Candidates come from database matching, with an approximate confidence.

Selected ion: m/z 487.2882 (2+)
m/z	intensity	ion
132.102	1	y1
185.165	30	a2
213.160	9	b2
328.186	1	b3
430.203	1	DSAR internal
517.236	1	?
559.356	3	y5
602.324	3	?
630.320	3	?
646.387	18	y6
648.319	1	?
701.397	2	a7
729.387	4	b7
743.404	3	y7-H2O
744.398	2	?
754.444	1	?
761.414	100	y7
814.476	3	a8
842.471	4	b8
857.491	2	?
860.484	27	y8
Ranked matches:
1. IVDSARSIL (very high, 99%)
PTMs: none | Chemical formula: C42H76N12O14 | Intensity explained: 94% | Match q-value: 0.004 | Protein's organism: Homo sapiens | Order taken from the database: A5-S7

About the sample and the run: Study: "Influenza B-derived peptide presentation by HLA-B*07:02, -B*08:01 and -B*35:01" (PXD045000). Sample from Homo sapiens. Sample conditions: strain: C1R.B*07:02; material: B-lymphoblastoid cells; genotype: transfected with HLA-B*07:02; treatment: uninfected; extract: HLA class I peptides immunopurified with W6/32 antibody; fraction: pool 7. Which protease was used? None; the peptides were measured undigested. The peptides were measured on Q Exactive.